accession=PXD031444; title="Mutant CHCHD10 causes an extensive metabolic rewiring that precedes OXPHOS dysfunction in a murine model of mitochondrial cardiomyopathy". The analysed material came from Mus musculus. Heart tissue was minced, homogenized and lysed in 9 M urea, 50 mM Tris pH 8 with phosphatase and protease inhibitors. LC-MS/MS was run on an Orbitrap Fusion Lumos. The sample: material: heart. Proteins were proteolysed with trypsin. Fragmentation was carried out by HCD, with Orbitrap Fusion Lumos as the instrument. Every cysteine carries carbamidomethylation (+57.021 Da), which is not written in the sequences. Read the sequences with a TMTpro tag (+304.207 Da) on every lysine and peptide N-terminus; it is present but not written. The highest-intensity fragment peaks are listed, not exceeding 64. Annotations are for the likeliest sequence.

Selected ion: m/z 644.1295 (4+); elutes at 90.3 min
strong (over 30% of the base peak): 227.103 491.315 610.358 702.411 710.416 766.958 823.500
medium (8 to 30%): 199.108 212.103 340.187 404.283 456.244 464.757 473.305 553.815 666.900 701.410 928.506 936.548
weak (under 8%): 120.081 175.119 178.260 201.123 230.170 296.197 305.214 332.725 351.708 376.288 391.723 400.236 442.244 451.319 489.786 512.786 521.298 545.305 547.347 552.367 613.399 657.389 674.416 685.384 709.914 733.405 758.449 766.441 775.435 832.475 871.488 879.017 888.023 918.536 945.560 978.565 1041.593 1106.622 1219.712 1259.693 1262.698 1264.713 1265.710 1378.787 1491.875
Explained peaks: 175.119 is y1 | 332.725 is y3^2 | 978.565 is y6 | 489.786 is y6^2 | 1106.622 is y7 | 553.815 is y7^2 | 1219.712 is y8 | 610.358 is y8^2 | 666.900 is y9^2 | 710.416 is y10^2 | 766.958 is y11^2 | 823.500 is y12^2 | 888.023 is y13^2 | 936.548 is y14^2 | 404.283 is b1 | 491.315 is b2 | 702.411 is b4 | 928.506 is b6 | 1041.593 is b7 | 545.305 is y7-NH3^2 | 701.410 is y10-H2O^2 | 758.449 is y11-NH3^2 | 879.017 is y13-H2O^2 | 473.305 is b2-H2O | 685.384 is b4-NH3 | 376.288 is a1 | 674.416 is a4 | 199.108 is internal-PE-CO | 201.123 is internal-LS | 212.103 is internal-PN | 227.103 is internal-PE | 340.187 is internal-PEL | 305.214 is tag ion
Interpretation: VSPNPELLSLLQNAEGKR (firm, 99%)
Calculated monoisotopic mass: 2572.4834 Da | Matched intensity: 78% | Backbone bonds with an ion: 13 of 17 | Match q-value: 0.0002 | From protein: Synaptopodin-2 (Synpo2, Q91YE8) | Protein's organism: Mus musculus